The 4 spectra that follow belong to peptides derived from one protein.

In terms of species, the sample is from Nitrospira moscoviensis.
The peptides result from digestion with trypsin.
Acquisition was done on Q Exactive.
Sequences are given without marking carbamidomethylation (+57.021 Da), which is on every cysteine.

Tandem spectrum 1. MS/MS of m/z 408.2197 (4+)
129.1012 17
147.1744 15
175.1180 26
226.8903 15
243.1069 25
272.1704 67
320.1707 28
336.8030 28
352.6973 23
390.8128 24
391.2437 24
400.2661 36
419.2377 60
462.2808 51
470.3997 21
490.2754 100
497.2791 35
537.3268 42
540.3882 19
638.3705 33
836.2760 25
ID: RYVAM[Oxidation]GGQITHKPR (prob. 99%)
Explained peaks:
* 175.1180 = y(1)
* 272.1704 = y(2)
* 400.2661 = y(3)
* 537.3268 = y(4)
* 638.3705 = y(5)
* 497.2791 = y(9)++
* 320.1707 = b(2)
* 419.2377 = b(3)
* 490.2754 = b(4)
* 391.2437 = a(3)
* 462.2808 = a(4)
* 243.1069 = internal GGQ

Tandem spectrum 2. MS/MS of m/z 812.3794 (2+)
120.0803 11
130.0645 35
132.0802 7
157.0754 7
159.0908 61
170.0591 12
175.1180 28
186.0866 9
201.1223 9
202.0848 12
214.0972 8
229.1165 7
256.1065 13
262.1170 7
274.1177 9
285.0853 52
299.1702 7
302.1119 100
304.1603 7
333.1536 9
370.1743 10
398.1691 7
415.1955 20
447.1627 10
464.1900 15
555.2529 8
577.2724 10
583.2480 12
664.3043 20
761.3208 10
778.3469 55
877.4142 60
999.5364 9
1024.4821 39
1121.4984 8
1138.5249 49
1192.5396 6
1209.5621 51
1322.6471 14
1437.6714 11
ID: WDIANFVNSLCER (prob. 99%)
Explained peaks:
* 175.1180 = y(1)
* 304.1603 = y(2)
* 464.1900 = y(3)
* 577.2724 = y(4)
* 664.3043 = y(5)
* 778.3469 = y(6)
* 877.4142 = y(7)
* 1024.4821 = y(8)
* 1138.5249 = y(9)
* 1209.5621 = y(10)
* 1322.6471 = y(11)
* 1437.6714 = y(12)
* 302.1119 = b(2)
* 415.1955 = b(3)
* 447.1627 = y(3)-NH3
* 761.3208 = y(6)-NH3
* 1121.4984 = y(9)-NH3
* 1192.5396 = y(10)-NH3
* 583.2480 = b(5)-NH3
* 274.1177 = a(2)
* 186.0866 = internal AN
* 201.1223 = internal SL
* 229.1165 = internal DI
* 262.1170 = internal NF
* 299.1702 = internal IAN
* 333.1536 = internal ANF
* 120.0803 = immonium F
* 159.0908 = immonium W

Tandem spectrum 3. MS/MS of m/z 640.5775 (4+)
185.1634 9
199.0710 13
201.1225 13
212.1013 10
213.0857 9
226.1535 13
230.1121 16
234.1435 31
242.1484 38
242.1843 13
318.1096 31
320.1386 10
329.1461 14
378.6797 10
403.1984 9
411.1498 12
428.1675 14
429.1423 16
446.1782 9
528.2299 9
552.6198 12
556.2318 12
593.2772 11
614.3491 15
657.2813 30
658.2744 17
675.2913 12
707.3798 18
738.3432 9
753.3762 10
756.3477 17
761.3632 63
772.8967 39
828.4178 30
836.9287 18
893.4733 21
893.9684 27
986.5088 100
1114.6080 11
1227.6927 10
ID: QSETQTVLQMADLKPKPATEESK (prob. 99%)
Explained peaks:
* 234.1435 = y(2)
* 593.2772 = y(5)
* 761.3632 = y(7)
* 986.5088 = y(9)
* 1114.6080 = y(10)
* 1227.6927 = y(11)
* 614.3491 = y(11)++
* 707.3798 = y(13)++
* 772.8967 = y(14)++
* 836.9287 = y(15)++
* 893.4733 = y(16)++
* 675.2913 = b(6)
* 828.4178 = y(15)-NH3++
* 199.0710 = b(2)-NH3
* 556.2318 = b(5)-H2O
* 657.2813 = b(6)-H2O
* 756.3477 = b(7)-H2O
* 201.1225 = internal TV
* 212.1013 = internal TQ-H2O
* 226.1535 = internal KP
* 230.1121 = internal TQ
* 242.1484 = internal LQ
* 242.1843 = internal LK
* 318.1096 = internal MAD
* 528.2299 = internal PATEE
* 893.9684 = y(16)++ M+1

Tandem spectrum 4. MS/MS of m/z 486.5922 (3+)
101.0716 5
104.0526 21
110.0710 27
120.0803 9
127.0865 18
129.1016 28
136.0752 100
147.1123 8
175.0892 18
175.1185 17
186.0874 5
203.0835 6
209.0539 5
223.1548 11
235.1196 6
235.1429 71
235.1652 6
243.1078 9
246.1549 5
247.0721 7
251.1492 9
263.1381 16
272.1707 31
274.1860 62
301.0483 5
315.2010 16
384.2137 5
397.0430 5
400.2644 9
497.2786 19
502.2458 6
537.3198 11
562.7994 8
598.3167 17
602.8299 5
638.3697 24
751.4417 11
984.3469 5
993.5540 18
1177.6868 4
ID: YVAMGGQITHKPR (prob. 99%)
Explained peaks:
* 175.1185 = y(1)
* 272.1707 = y(2)
* 400.2644 = y(3)
* 537.3198 = y(4)
* 638.3697 = y(5)
* 993.5540 = y(9)
* 497.2786 = y(9)++
* 562.7994 = y(10)++
* 598.3167 = y(11)++
* 263.1381 = b(2)
* 235.1429 = a(2)
* 175.0892 = internal AM-CO
* 186.0874 = internal GQ
* 203.0835 = internal AM
* 243.1078 = internal GGQ
* 101.0716 = immonium Q
* 104.0526 = immonium M
* 110.0710 = immonium H
* 136.0752 = immonium Y

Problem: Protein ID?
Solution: Putative Nitrite oxidoreductase, cytochrome c containing membrane subunit (NITMOv2_3640, A0A0K2GHE3).

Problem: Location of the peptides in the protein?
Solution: QSETQTVLQMADLKPKPATEESK (166-188), WDIANFVNSLCER (275-287), RYVAMGGQITHKPR (333-346), YVAMGGQITHKPR (334-346).

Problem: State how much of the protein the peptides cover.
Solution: 8% (50 of 591 residues).